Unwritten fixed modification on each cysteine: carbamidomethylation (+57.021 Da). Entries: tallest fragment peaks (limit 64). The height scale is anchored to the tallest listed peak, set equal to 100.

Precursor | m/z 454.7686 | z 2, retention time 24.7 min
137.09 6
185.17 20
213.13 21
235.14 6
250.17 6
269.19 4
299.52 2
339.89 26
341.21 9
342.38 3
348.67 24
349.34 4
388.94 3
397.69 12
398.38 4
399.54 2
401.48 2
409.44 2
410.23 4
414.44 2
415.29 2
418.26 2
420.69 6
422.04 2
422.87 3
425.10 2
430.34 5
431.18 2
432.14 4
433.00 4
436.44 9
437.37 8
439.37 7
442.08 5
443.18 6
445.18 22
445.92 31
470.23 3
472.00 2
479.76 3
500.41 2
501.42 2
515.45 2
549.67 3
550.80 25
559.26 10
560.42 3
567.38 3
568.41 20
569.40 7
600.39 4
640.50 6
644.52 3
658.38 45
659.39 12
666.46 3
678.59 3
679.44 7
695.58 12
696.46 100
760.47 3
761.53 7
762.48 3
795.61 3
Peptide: LVQEVANK(+8) [very strong, 99%]
Modifications: a heavy SILAC label on K8
Molecular formula: C33[13C]6H69N9[15N]2O13
Theoretical neutral mass: 907.5218 Da
Share of listed intensity explained: 50%
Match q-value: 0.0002
From protein: Chaperonin GroEL (groEL, A6QIM7)
Precursor neutral mass: 907.523 Da
Order not shown by the fragments: N7-K8
Explained peaks: 185.17: a2, 213.13: b2, 269.19: y2, 339.89: y6-H2O++, 341.21: b3, 348.67: y6++, 439.37: y4, 445.92: parent-H2O++, 470.23: b4, 568.41: y5, 569.40: b5, 640.50: b6, 679.44: y6-NH3, 696.46: y6, 795.61: y7

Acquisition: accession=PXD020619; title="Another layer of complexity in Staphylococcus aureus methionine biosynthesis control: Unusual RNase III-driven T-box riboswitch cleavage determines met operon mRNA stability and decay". Sample from Staphylococcus aureus subsp. aureus str. Newman. Cleaved with trypsin. Fragmentation mode: CID. Fragment tolerance: 0.5 m/z.